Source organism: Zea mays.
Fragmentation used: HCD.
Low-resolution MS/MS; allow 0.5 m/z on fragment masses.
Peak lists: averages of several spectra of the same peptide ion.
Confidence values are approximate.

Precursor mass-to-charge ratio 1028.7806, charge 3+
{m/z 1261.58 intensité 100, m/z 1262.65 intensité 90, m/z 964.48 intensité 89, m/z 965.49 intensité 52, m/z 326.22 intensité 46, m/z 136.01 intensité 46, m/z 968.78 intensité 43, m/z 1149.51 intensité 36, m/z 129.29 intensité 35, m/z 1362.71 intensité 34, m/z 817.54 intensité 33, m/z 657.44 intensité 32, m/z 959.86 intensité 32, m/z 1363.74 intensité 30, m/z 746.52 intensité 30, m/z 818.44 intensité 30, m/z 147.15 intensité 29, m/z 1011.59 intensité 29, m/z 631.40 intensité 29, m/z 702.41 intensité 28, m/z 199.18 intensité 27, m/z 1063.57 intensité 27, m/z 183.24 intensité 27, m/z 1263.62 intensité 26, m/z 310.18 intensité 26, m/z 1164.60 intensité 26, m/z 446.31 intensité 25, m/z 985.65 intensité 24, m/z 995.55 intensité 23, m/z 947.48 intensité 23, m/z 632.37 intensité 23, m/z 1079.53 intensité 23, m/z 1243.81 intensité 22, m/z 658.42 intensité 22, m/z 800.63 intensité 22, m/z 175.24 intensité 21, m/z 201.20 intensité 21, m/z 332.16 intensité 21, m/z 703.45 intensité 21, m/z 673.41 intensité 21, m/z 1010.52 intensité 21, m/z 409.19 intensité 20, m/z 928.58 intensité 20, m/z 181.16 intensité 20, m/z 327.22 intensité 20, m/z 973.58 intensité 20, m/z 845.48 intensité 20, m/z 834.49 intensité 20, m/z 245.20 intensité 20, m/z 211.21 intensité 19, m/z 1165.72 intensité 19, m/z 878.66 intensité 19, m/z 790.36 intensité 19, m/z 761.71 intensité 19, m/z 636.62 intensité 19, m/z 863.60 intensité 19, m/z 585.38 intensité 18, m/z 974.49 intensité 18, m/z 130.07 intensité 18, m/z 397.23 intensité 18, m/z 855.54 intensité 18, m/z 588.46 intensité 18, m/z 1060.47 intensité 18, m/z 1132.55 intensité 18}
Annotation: 1261.58 y10; 1262.65 y10 13C; 964.48 y7; 136.01 imm. Y; 968.78 y16^2; 1149.51 b12; 1362.71 y11; 817.54 y6; 1363.74 y11 13C; 147.15 y1; 1011.59 b20^2; 631.40 y10^2; 702.41 y5; 1063.57 y8; 310.18 y2; 1164.60 y9; 947.48 y7-NH3 or b10-H2O; 409.19 y6^2; 1165.72 y9 13C; 863.60 y14^2; 588.46 y4; 1060.47 b11-H2O or y18^2; 1132.55 b12-NH3
Proposed peptide: ANC[+57.0215]PM[+15.9949]SGGSSLAPLDTM[+15.9949]TPTVFDNDYYK [firm]
Modified residues: carbamidomethylation on C3, oxidation on M5 and oxidation on M17
Formula: C131H198N32O48S3
Explained intensity: 46%
Bonds covered: 12 of 27
Order taken from the database: A1-A12, P13-L14, D15-M17, D25-Y26